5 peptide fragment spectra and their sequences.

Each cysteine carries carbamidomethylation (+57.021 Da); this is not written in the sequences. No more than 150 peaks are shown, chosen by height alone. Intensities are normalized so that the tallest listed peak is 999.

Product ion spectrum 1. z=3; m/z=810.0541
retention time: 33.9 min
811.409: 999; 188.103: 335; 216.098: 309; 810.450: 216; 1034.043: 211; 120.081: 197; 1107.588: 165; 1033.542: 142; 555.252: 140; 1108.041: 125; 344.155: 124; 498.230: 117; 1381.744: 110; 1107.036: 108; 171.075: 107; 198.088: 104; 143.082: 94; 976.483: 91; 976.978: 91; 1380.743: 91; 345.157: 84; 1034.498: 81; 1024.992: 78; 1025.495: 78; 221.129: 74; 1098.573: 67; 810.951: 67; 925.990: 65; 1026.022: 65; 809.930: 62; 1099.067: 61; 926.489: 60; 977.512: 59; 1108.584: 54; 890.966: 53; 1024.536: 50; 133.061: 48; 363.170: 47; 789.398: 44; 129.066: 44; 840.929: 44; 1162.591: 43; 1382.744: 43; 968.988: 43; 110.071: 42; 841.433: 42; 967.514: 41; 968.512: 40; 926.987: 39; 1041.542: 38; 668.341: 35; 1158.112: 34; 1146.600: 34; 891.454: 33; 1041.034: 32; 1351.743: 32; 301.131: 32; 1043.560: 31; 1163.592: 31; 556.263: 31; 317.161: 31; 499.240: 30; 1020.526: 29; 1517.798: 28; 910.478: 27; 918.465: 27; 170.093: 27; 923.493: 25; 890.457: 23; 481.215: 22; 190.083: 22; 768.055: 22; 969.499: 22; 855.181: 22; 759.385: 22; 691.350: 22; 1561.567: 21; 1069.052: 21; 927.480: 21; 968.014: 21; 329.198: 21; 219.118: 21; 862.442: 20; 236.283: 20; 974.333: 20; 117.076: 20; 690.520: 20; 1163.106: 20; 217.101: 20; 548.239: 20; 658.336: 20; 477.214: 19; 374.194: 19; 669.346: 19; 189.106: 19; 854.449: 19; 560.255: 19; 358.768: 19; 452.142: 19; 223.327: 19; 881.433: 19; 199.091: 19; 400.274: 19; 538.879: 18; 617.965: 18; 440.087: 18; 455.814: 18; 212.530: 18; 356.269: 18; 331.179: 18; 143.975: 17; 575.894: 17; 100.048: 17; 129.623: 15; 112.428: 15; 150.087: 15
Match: NTFNTAVYHPHGLNHGLGPGPGGN - probable, 90%
Modified residues: none | Mass error: -2.6 ppm | Taxon: Homo sapiens | Order not shown by the fragments: N1-T2, T5-A6, V7-Y8, H9-G16, P19-G20, P21-G22
Ion assignments: 188.103 a2; 216.098 b2; 120.081 immonium F; 555.252 y7; 344.155 y4; 498.230 y6; 1107.036 y22 2+; 198.088 b2-H2O; 976.483 y20 2+; 976.978 y20 2+ M+1; 1034.498 b20-NH3 2+; 1024.992 y21-NH3 2+; 1025.495 y21-NH3 2+ M+1; 133.061 y1; 363.170 b3; 110.071 immonium H; 668.341 y8; 890.457 y18 2+; 190.083 y2; 759.385 y16 2+; 217.101 b2 M+1; 477.214 b4; 669.346 y8 M+1; 189.106 a2 M+1; 560.255 b5-H2O; 199.091 b2-H2O M+1

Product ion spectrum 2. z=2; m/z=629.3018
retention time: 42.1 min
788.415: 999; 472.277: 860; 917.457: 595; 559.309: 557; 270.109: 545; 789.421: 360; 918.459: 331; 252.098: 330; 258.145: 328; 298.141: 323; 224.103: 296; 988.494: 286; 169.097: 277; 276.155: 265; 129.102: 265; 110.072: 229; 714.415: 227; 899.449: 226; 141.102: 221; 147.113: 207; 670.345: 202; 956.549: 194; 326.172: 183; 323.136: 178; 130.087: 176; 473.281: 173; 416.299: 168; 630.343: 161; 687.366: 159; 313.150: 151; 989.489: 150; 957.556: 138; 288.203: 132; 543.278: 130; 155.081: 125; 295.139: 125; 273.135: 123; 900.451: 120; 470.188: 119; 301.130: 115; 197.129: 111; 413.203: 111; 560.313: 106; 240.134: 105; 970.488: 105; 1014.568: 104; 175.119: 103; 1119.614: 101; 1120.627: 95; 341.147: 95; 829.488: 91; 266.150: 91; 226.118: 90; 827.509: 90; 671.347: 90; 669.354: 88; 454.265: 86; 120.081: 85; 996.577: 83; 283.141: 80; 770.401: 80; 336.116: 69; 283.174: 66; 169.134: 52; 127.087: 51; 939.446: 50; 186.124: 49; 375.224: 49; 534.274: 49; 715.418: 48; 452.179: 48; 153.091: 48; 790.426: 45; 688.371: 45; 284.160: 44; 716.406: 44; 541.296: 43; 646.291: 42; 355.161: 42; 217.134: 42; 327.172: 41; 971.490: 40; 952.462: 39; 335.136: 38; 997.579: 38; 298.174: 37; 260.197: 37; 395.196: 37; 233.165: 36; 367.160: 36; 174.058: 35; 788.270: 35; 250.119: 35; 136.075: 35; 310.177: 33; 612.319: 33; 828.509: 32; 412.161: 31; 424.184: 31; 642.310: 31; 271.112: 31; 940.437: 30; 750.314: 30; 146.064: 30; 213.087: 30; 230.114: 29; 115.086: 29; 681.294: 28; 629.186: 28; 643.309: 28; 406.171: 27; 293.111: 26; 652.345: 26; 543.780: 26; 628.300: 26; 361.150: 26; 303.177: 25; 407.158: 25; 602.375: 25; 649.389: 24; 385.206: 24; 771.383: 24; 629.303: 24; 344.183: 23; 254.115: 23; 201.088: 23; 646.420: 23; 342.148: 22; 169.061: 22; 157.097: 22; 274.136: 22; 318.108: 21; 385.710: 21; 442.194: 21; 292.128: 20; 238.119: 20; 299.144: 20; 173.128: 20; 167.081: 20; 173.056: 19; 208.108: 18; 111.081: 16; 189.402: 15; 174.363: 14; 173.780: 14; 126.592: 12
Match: DGPAETQSPVEK - confident, 99%
Modified residues: none | Mass error: +0.5 ppm | Order not shown by the fragments: D1-G2
Ion assignments: 788.415 y7; 472.277 y4; 917.457 y8; 559.309 y5; 270.109 b3; 789.421 y7 M+1; 918.459 y8 M+1; 252.098 b3-H2O; 258.145 y2-H2O; 298.141 internal PAE; 988.494 y9; 169.097 internal PA; 276.155 y2; 129.102 y1-H2O; 899.449 y8-H2O; 141.102 internal PA-CO; 147.113 y1; 670.345 y6-NH3; 326.172 internal PVE; 323.136 b4-H2O; 130.087 y1-NH3; 473.281 y4 M+1; 687.366 y6; 313.150 a4; 989.489 y9 M+1; 543.278 y10 2+; 155.081 internal GP; 900.451 y8-H2O M+1; 470.188 b5; 197.129 internal PV; 413.203 internal SPVE; 560.313 y5 M+1; 970.488 y9-H2O; 341.147 b4; 266.150 internal SPV-H2O; 226.118 internal GPA; 671.347 y6-NH3 M+1; 669.354 y6-H2O; 454.265 y4-H2O; 770.401 y7-H2O; 169.134 internal PV-CO; 127.087 internal GP-CO; 375.224 y3; 534.274 y10-H2O 2+; 452.179 b5-H2O; 790.426 y7 M+2; 688.371 y6 M+1; 284.160 internal SPV; 541.296 y5-H2O; 355.161 internal GPAE; 327.172 internal PVE M+1; 971.490 y9-H2O M+1; 271.112 b3 M+1; 230.114 internal TQ; 543.780 y10 2+ M+1; 771.383 y7-NH3; 629.303 p 2+; 201.088 internal AE; 342.148 b4 M+1; 442.194 a5; 299.144 internal PAE M+1; 173.056 b2

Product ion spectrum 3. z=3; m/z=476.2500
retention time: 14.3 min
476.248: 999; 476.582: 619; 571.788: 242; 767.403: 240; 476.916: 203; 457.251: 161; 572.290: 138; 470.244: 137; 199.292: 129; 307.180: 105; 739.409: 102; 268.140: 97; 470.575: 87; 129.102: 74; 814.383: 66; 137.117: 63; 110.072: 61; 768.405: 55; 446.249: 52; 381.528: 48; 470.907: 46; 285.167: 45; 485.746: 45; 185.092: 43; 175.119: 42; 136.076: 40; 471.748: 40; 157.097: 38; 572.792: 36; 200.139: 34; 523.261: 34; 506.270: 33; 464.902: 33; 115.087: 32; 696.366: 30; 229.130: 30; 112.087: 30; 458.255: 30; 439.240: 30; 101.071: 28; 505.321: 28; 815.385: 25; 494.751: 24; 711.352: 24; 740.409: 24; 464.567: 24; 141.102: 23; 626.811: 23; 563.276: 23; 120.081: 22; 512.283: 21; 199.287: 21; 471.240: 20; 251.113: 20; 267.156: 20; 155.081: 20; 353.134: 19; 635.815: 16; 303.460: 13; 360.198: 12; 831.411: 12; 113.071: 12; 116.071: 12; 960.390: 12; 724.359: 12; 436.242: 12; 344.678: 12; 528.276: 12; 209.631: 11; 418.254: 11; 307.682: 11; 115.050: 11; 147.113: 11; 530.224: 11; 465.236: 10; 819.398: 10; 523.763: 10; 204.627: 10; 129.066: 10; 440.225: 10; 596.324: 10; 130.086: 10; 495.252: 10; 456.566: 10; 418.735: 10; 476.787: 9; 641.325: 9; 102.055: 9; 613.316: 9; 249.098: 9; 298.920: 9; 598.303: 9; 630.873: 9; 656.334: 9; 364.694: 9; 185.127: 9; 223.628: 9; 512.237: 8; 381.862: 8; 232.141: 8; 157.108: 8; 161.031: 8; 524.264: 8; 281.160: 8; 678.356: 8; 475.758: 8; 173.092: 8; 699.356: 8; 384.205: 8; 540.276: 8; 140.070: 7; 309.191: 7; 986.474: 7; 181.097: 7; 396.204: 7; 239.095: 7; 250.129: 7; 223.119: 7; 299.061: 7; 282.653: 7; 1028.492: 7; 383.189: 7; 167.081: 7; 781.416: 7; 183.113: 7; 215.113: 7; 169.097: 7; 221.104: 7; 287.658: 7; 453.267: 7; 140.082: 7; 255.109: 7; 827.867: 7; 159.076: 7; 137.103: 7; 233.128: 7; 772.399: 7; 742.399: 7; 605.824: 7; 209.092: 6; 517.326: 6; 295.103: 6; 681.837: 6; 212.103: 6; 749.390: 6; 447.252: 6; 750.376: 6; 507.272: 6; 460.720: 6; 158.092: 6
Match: QRPGPYDRPGAGR - confident, 99%
Modified residues: none | Mass error: +3.9 ppm | Order not shown by the fragments: Q1-R2, P5-Y6, G10-A11
Ion assignments: 476.248 p 3+; 476.582 p 3+ M+1; 571.788 y11 2+; 476.916 p 3+ M+2; 457.251 y5; 572.290 y11 2+ M+1; 470.244 p-H2O 3+; 307.180 y6 2+; 268.140 b2-NH3; 470.575 p-H2O 3+ M+1; 814.383 b7; 381.528 y11 3+; 470.907 p-H2O 3+ M+2; 285.167 b2; 485.746 b8 2+; 175.119 y1; 136.076 immonium Y; 572.792 y11 2+ M+2; 523.261 y10 2+; 229.130 y5 2+; 112.087 immonium R-NH3; 458.255 y5 M+1; 439.240 b4; 101.071 a1; 815.385 b7 M+1; 494.751 y9 2+; 711.352 y7-NH3; 626.811 b12 2+; 563.276 y11-NH3 2+; 471.240 p-H2O 3+ M+3; 267.156 b2-H2O; 155.081 internal PG; 360.198 y4; 307.682 y6 2+ M+1; 530.224 internal PGPYD; 523.763 y10 2+ M+1; 129.066 internal GA; 440.225 y5-NH3; 596.324 y6-NH3; 495.252 y9 2+ M+1; 641.325 y12-NH3 2+; 598.303 b11 2+; 364.694 y7 2+; 381.862 y11 3+ M+1; 232.141 y2; 157.108 y1-H2O; 524.264 y10 2+ M+2; 699.356 b6; 1028.492 y10-NH3; 215.113 y2-NH3; 158.092 y1-NH3

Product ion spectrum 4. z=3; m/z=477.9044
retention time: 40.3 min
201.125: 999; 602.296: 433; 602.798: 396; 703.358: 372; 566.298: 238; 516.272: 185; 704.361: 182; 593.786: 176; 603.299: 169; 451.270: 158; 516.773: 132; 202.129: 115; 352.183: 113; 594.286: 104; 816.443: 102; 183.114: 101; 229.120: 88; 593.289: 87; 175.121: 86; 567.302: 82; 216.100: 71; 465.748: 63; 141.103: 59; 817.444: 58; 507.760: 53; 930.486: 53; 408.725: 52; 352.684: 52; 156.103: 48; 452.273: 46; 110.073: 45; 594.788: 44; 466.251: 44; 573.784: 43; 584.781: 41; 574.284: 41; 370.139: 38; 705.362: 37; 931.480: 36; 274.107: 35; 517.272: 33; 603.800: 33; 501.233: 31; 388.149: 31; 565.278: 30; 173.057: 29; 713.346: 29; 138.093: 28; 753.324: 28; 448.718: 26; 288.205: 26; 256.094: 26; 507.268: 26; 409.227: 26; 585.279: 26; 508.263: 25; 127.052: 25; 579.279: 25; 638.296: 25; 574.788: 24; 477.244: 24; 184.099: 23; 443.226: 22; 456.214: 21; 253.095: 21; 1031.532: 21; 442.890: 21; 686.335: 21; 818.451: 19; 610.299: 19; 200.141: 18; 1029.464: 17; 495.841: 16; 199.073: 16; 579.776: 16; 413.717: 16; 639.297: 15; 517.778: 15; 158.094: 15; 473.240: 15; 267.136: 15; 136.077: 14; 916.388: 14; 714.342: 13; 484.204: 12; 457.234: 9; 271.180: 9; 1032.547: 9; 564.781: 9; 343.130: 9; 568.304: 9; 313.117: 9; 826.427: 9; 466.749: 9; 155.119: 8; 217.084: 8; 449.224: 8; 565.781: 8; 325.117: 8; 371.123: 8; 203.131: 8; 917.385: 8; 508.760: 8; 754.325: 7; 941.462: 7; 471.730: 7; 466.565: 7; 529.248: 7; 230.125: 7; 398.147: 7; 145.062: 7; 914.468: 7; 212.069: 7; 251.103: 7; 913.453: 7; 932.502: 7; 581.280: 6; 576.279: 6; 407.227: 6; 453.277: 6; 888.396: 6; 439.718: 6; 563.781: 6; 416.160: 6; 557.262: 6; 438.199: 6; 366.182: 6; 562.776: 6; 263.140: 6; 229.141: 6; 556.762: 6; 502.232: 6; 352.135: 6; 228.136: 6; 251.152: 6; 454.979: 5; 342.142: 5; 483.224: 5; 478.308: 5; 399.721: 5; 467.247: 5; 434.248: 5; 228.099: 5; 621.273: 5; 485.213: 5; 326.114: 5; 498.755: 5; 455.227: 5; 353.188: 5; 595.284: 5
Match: DLGDTNLHDYLR - confident, 99%
Modified residues: none | Mass error: +8.6 ppm | Taxon: Homo sapiens | Order not shown by the fragments: D1-L2
Ion assignments: 201.125 a2; 602.296 y10 2+; 602.798 y10 2+ M+1; 703.358 y5; 566.298 y4; 516.272 y8 2+; 704.361 y5 M+1; 593.786 y10-NH3 2+; 603.299 y10 2+ M+2; 451.270 y3; 516.773 y8 2+ M+1; 202.129 a2 M+1; 352.183 y5 2+; 594.286 y10-NH3 2+ M+1; 816.443 y6; 229.120 b2; 593.289 y10-H2O 2+; 175.121 y1; 567.302 y4 M+1; 216.100 internal TN; 465.748 y7 2+; 817.444 y6 M+1; 507.760 y8-NH3 2+; 930.486 y7; 408.725 y6 2+; 352.684 y5 2+ M+1; 452.273 y3 M+1; 110.073 immonium H; 594.788 y10-NH3 2+ M+2; 466.251 y7 2+ M+1; 573.784 y9 2+; 574.284 y9 2+ M+1; 705.362 y5 M+2; 274.107 internal GDT; 517.272 y8 2+ M+2; 603.800 y10 2+ M+3; 388.149 internal GDTN; 173.057 internal GD; 288.205 y2; 256.094 internal GDT-H2O; 507.268 y8-H2O 2+; 409.227 y6 2+ M+1; 508.263 y8-NH3 2+ M+1; 574.788 y9 2+ M+2; 253.095 internal HD; 1031.532 y8; 686.335 y5-NH3; 818.451 y6 M+2; 200.141 internal NL-CO; 199.073 internal DT-H2O; 517.778 y8 2+ M+3; 158.094 y1-NH3; 136.077 immonium Y; 484.204 b5-H2O; 457.234 y7-NH3 2+; 271.180 y2-NH3; 564.781 y9-H2O 2+; 568.304 y4 M+2; 466.749 y7 2+ M+2; 217.084 internal DT; 203.131 a2 M+2; 508.760 y8-NH3 2+ M+2; 529.248 internal LHDY; 230.125 b2 M+1; 145.062 internal GD-CO; 913.453 y7-NH3; 453.277 y3 M+2; 416.160 internal HDY; 366.182 internal LHD; 228.136 internal NL; 251.152 internal LH; 399.721 y6-H2O 2+; 467.247 y7 2+ M+3; 434.248 y3-NH3; 353.188 y5 2+ M+2

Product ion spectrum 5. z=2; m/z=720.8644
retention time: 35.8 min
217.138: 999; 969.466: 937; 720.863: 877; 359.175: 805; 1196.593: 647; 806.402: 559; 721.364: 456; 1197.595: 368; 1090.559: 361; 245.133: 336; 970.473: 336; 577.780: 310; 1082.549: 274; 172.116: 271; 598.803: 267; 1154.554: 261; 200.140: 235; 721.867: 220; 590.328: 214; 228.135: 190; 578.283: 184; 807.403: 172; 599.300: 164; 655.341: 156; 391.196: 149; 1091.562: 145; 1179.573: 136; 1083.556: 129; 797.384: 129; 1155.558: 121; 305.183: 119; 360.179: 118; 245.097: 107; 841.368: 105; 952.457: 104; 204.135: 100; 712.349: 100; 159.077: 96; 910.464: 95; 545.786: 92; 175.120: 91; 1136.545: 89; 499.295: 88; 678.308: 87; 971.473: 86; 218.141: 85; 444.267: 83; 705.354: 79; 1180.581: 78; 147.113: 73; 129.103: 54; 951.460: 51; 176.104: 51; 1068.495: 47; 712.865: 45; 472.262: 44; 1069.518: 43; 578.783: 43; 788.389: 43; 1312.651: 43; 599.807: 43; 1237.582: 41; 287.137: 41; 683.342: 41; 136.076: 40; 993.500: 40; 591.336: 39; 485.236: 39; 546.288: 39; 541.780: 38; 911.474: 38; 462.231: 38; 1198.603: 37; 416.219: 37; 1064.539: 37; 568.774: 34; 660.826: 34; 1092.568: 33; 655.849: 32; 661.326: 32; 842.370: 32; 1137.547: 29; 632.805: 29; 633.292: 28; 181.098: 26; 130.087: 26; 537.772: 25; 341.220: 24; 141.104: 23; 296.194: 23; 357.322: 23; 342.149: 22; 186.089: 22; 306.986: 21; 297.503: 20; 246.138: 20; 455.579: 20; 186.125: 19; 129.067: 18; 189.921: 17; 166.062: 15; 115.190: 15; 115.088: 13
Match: MINLYTDRETGK - confident, 99%
Modified residues: none | Mass error: +4.4 ppm | Taxon: Homo sapiens | Order not shown by the fragments: R8-E9
Ion assignments: 217.138 a2; 969.466 y8; 720.863 p 2+; 359.175 b3; 1196.593 y10; 806.402 y7; 721.364 p 2+ M+1; 1197.595 y10 M+1; 245.133 b2; 970.473 y8 M+1; 1082.549 y9; 598.803 y10 2+; 200.140 internal IN-CO; 721.867 p 2+ M+2; 590.328 y5; 228.135 internal IN; 807.403 y7 M+1; 599.300 y10 2+ M+1; 655.341 y11 2+; 391.196 internal NLY; 1179.573 y10-NH3; 1083.556 y9 M+1; 305.183 y3; 360.179 b3 M+1; 204.135 y2; 712.349 p-NH3 2+; 159.077 internal TG; 1136.545 b9; 971.473 y8 M+2; 218.141 a2 M+1; 444.267 a4; 705.354 y6; 1180.581 y10-NH3 M+1; 147.113 y1; 129.103 y1-H2O; 951.460 y8-H2O; 472.262 b4; 788.389 y7-H2O; 599.807 y10 2+ M+2; 1237.582 b10; 136.076 immonium Y; 591.336 y5 M+1; 485.236 y8 2+; 541.780 y9 2+; 1198.603 y10 M+2; 416.219 y4-H2O; 1064.539 y9-H2O; 568.774 b9 2+; 655.849 y11 2+ M+1; 1137.547 b9 M+1; 130.087 y1-NH3; 341.220 internal INL; 342.149 b3-NH3; 246.138 b2 M+1; 186.125 y2-H2O

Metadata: This one is from Homo sapiens. Fragmentation: HCD.